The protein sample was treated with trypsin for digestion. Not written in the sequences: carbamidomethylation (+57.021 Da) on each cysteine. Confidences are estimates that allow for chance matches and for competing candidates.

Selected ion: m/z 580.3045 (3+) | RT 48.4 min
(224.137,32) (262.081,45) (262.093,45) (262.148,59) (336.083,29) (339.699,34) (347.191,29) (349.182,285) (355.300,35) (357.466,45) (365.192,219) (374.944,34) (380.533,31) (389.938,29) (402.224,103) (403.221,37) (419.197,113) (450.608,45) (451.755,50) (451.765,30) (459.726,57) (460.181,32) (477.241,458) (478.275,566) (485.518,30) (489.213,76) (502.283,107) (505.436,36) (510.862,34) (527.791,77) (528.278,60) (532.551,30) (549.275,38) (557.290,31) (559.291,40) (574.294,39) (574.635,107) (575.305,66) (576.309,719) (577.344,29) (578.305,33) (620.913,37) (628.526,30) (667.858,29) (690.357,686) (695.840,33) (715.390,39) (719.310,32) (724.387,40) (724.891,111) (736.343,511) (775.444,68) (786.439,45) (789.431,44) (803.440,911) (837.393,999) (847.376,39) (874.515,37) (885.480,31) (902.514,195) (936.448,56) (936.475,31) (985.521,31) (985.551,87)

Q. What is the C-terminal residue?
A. Arginine, i.e. R.

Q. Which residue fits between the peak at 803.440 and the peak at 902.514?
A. The separation is 99.074, consistent with valine (V) at residue mass 99.068.

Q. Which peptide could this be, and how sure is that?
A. NHLLPDIVTCVQSSR
Reliability: 99%

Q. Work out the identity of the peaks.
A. 262.148 is y2, 349.182 is y3, 365.192 is b3, 402.224 is b7 2+, 419.197 is y7 2+, 451.755 is b8 2+, 459.726 is y8-H2O 2+, 477.241 is y4, 478.275 is b4, 489.213 is internal TCVQ, 502.283 is b9 2+, 559.291 is y5-NH3, 574.294 is p-H2O 3+, 576.309 is y5, 690.357 is b6, 719.310 is y6-NH3, 736.343 is y6, 775.444 is a7, 803.440 is b7, 837.393 is y7, 874.515 is a8, 885.480 is b8-NH3, 902.514 is b8, 936.448 is y8, 985.551 is b9-H2O

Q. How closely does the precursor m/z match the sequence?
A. The deviation from the calculated m/z of 580.3017 is +4.9 ppm.

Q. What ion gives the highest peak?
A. m/z 837.393: y7, the last 7 residues (TCVQSSR), charge 1+.

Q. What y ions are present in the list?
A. y2, y3, y4, y5, y6, y7 and y8.

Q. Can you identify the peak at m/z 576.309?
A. Peak at m/z 576.309, assigned y5: the last 5 residues (VQSSR), charge 1+.